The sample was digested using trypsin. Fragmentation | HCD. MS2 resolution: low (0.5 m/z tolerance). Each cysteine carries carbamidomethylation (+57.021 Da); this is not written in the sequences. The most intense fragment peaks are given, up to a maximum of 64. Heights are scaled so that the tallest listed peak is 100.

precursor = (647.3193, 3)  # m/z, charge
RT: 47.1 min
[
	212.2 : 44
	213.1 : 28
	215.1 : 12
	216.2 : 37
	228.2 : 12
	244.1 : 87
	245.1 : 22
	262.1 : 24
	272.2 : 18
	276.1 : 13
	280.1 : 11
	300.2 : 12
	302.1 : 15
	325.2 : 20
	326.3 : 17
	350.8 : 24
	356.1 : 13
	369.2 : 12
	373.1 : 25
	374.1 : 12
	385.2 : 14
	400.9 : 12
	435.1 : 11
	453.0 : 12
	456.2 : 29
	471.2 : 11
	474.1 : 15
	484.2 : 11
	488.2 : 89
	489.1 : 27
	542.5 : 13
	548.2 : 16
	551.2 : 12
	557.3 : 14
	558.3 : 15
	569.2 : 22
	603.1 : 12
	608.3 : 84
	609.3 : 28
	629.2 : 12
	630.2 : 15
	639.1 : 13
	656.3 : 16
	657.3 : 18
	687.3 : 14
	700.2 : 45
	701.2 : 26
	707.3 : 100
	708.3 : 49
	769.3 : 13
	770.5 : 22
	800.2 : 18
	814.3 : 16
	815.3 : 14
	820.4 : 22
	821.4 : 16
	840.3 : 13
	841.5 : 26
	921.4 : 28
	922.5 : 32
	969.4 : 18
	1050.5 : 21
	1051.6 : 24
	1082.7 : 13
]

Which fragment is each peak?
[(262.1, "y2+"), (488.2, "y4+"), (603.1, "y5+"), (700.2, "y6+"), (350.8, "y6++"), (814.3, "y7+"), (300.2, "b2+"), (558.3, "b4+"), (687.3, "b5+"), (800.2, "b6+"), (373.1, "y3-H2O+"), (471.2, "y4-NH3+"), (272.2, "a2+"), (489.1, "y4+ 13C"), (701.2, "y6+ 13C")]

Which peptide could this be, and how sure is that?
WLEEELVQVNPDPESR [very strong]

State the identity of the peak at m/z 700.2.
The ion observed at m/z 700.2 is y6+. It represents the last 6 residues (PDPESR), charge 1+.

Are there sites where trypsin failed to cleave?
No missed sites.

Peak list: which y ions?
y2, y4, y5, y6 and y7.